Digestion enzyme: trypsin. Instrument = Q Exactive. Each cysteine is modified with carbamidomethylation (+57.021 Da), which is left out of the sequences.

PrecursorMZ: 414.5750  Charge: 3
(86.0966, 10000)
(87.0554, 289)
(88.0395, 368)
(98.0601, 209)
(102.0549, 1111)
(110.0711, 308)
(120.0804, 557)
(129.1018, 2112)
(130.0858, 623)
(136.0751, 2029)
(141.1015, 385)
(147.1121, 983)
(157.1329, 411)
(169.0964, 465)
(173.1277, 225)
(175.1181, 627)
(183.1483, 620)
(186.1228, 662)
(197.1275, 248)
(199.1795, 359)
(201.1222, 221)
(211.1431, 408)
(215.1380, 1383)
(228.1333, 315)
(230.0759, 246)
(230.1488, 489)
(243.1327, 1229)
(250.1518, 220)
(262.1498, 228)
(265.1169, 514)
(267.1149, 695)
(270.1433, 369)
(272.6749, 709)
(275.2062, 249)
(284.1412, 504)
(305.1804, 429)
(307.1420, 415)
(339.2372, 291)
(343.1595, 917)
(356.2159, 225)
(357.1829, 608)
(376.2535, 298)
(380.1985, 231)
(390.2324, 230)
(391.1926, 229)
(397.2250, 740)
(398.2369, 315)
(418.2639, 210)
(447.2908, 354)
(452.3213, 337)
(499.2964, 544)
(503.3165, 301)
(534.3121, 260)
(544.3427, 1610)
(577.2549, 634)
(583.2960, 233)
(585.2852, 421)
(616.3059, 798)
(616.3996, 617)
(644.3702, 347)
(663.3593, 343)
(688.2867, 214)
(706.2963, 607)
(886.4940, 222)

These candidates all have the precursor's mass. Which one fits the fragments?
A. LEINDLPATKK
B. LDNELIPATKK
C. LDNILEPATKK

Which one? A, LEINDLPATKK. Matched b and y ions per candidate: 10 for A, 8 for B and 7 for C.

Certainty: firm, 99%
What each peak is:
L/I immonium	86.10
N immonium	87.06
D immonium	88.04
E immonium	102.05
y1-H2O	129.10
y1-NH3	130.09
int(PA-CO)	141.10
y1	147.11
int(PA)	169.10
int(LP-CO)	183.15
int(LP)	211.14
a2	215.14
int(IN)	228.13
int(ND)	230.08
int(TK)	230.15
b2	243.13
int(PAT)	270.14
y5²⁺	272.67
y2	275.21
int(IND)	343.16
b3	356.22
y3	376.25
int(PATK)	398.24
y4	447.29
y5	544.34
b5	585.29
y8	886.49